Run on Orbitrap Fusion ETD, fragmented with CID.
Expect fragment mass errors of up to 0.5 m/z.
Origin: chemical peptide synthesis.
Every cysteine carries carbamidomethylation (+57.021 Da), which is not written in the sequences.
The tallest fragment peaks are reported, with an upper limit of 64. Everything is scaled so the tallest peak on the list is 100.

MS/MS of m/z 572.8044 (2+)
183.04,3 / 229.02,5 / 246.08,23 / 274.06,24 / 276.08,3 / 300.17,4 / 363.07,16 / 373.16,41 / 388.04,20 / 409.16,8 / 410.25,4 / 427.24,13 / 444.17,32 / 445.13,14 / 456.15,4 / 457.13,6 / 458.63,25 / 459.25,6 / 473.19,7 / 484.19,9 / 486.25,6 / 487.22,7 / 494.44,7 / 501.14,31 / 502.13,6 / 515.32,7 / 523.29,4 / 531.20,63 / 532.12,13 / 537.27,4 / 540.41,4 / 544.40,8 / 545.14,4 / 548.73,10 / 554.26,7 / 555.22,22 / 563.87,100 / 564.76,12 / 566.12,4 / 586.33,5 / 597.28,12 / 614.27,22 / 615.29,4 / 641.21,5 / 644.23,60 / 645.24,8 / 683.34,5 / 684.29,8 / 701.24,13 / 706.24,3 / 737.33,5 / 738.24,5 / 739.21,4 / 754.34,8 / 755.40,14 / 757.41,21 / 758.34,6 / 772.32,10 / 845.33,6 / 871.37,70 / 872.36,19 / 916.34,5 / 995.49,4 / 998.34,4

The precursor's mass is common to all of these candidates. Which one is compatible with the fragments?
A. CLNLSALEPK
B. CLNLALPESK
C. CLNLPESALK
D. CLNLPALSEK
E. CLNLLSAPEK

Answer: E

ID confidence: near certain, 99%
Annotated peaks: 563.87 -> parent-H2O++, 871.37 -> y8, 531.20 -> y5, 644.23 -> y6, 373.16 -> y3, 444.17 -> y4, 501.14 -> b4, 274.06 -> b2, 246.08 -> a2, 614.27 -> b5, 757.41 -> y7, 388.04 -> b3, 872.36 -> y8 isotope, 755.40 -> b7-NH3, 701.24 -> b6, 532.12 -> y5 isotope, 427.24 -> y4-NH3 or y8-H2O++, 597.28 -> b5-NH3, 772.32 -> b7, 484.19 -> b4-NH3, 754.34 -> b7-H2O, 645.24 -> y6 isotope, 684.29 -> b6-NH3, 473.19 -> a4, 502.13 -> b4 isotope, 758.34 -> y7 isotope, 683.34 -> b6-H2O, 998.34 -> b9, 615.29 -> b5 isotope, 276.08 -> y2